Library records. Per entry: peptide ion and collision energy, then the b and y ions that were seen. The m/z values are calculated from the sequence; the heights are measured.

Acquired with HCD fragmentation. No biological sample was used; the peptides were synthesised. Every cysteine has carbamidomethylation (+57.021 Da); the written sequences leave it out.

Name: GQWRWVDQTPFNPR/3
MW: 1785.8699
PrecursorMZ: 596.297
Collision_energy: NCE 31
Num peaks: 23
175.119 20 y(1)
186.087 110 b(2)
272.172 80 y(2)
315.672 300 y(5)++
366.195 20 y(6)++
386.215 70 y(3)
407.211 20 b(6)++
464.725 30 b(7)++
528.268 60 b(4)
528.754 20 b(8)++
533.283 140 y(4)
579.278 50 b(9)++
630.336 999 y(5)
708.363 30 y(11)++
714.347 50 b(5)
731.383 120 y(6)
801.402 170 y(12)++
813.415 90 b(6)
859.442 40 y(7)
928.442 150 b(7)
974.469 40 y(8)
1056.501 70 b(8)
1157.549 50 b(9)

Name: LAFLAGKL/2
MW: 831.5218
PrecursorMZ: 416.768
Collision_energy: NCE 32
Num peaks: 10
132.102 60 y(1)
185.128 679 b(2)
260.197 360 y(2)
317.218 490 y(3)
324.708 40 y(6)++
332.197 390 b(3)
388.255 999 y(4)
501.340 509 y(5)
648.408 490 y(6)
719.445 340 y(7)

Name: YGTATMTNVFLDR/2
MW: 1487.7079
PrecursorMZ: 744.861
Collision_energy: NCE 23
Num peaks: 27
175.119 130 y(1)
221.092 110 b(2)
290.146 430 y(2)
322.140 390 b(3)
393.177 250 b(4)
403.230 460 y(3)
494.225 140 b(5)
548.776 70 y(9)++
550.298 420 y(4)
584.295 60 y(10)++
625.265 150 b(6)
634.819 190 y(11)++
649.367 210 y(5)
663.330 80 y(12)++
726.313 60 b(7)
763.410 340 y(6)
840.356 70 b(8)
864.457 839 y(7)
939.424 140 b(9)
995.498 809 y(8)
1086.492 140 b(10)
1096.546 999 y(9)
1167.583 390 y(10)
1199.577 70 b(11)
1268.630 50 y(11)
1314.604 60 b(12)
1325.652 80 y(12)

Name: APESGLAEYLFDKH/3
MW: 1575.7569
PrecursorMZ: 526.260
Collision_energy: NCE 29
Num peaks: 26
156.077 999 y(1)
169.097 482 b(2)
273.637 207 y(4)++
284.172 448 y(2)
298.140 172 b(3)
330.179 344 y(5)++
385.172 34 b(4)
399.199 276 y(3)
411.711 448 y(6)++
442.193 69 b(5)
476.232 103 y(7)++
511.751 276 y(8)++
546.267 965 y(4)
555.277 344 b(6)
568.293 69 y(9)++
596.803 207 y(10)++
626.314 138 b(7)
640.320 551 y(11)++
659.351 448 y(5)
704.841 517 y(12)++
753.367 241 y(13)++
755.357 276 b(8)
822.414 276 y(6)
918.420 103 b(9)
951.457 138 y(7)
1022.494 172 y(8)

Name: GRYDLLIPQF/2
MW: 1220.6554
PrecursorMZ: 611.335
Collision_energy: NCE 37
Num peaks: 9
166.086 60 y(1)
214.130 30 b(2)
294.145 120 y(2)
391.198 430 y(3)
492.220 300 b(4)
605.304 340 b(5)
718.388 999 b(6)
831.472 539 b(7)
1056.584 20 b(9)

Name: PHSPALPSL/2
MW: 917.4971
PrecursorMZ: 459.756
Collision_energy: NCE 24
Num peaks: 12
132.102 90 y(1)
219.134 90 y(2)
235.119 90 b(2)
302.166 30 b(6)++
316.187 999 y(3)
322.151 60 b(3)
350.692 130 b(7)++
394.208 70 b(8)++
429.271 30 y(4)
490.241 80 b(5)
603.325 909 b(6)
787.410 110 b(8)

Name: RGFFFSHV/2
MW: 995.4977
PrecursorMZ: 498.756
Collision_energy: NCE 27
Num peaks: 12
118.086 20 y(1)
255.145 350 y(2)
342.177 100 y(3)
361.198 20 b(3)
371.687 20 b(6)++
440.217 809 b(7)++
489.246 30 y(4)
508.267 90 b(4)
655.335 230 b(5)
742.367 999 b(6)
840.404 20 y(7)
879.426 70 b(7)

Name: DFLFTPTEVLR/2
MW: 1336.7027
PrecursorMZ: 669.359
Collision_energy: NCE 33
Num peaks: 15
175.119 100 y(1)
263.103 999 b(2)
288.203 20 y(2)
357.711 110 y(6)++
376.187 400 b(3)
387.271 50 y(3)
408.235 50 y(7)++
516.314 20 y(4)
523.255 40 b(4)
617.362 60 y(5)
624.303 40 b(5)
714.414 989 y(6)
815.462 709 y(7)
962.531 759 y(8)
1075.615 160 y(9)

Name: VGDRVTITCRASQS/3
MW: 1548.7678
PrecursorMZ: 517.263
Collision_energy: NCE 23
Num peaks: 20
106.050 333 y(1)
157.097 28 b(2)
234.108 111 y(2)
314.674 83 b(6)++
371.216 111 b(7)++
405.182 166 y(7)++
421.740 139 b(8)++
512.248 139 y(9)++
527.294 28 b(5)
548.279 55 y(5)
579.806 111 b(10)++
615.325 194 b(11)++
628.341 222 b(6)
658.841 472 b(12)++
697.346 83 y(12)++
708.309 166 y(6)
722.870 999 b(13)++
725.857 278 y(13)++
741.425 166 b(7)
809.357 250 y(7)

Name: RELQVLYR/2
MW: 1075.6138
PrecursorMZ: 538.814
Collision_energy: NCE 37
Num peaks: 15
175.119 999 y(1)
264.150 111 b(4)++
286.151 89 b(2)
313.685 22 b(5)++
338.182 111 y(2)
399.235 67 b(3)
451.266 89 y(3)
527.294 400 b(4)
550.335 133 y(4)
626.362 533 b(5)
678.393 155 y(5)
739.446 422 b(6)
791.477 377 y(6)
902.509 200 b(7)
920.520 400 y(7)